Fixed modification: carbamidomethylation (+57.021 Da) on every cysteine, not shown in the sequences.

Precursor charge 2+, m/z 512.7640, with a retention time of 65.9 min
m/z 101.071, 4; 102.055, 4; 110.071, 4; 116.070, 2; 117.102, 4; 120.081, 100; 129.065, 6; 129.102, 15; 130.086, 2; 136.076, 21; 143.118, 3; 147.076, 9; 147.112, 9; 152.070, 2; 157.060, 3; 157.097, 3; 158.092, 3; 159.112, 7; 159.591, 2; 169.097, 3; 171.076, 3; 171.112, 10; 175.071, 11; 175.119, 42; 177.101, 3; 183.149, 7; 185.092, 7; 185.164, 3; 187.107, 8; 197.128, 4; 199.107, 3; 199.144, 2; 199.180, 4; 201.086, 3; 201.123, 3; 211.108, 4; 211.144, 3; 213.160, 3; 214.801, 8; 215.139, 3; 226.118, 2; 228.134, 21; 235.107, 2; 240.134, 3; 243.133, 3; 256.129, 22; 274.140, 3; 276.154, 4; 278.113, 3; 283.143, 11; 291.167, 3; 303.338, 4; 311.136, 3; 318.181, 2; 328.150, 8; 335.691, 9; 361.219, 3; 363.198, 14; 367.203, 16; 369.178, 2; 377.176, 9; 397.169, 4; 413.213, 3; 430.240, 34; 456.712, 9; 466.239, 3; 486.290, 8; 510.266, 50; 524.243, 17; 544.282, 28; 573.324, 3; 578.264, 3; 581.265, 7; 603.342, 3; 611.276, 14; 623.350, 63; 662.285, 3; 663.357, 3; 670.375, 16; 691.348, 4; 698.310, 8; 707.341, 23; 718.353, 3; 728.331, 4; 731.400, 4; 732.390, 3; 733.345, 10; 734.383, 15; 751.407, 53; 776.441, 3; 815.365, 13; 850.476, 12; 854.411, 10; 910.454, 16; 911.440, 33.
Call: LGFYNPSAR (99%)
Chemical formula: C47H69N13O13
Theoretical neutral mass: 1023.5138 Da
Error: -0.3 ppm
Bonds covered: 6 of 8
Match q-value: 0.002
Measured neutral mass: 1023.513 Da
Matched peaks: 120.08 (immonium F), 175.12 (y1), 430.24 (y4), 911.44 (y8), 544.28 (y5), 707.34 (y6), 256.13 (internal-PSA), 136.08 (immonium Y), 171.11 (b2), 854.41 (y7), 158.09 (y1-NH3), 413.21 (y4-NH3), 578.26 (b5-NH3), 143.12 (a2), 318.18 (b3)

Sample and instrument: The protein sample was treated with trypsin for digestion. Data acquired on Q Exactive HF.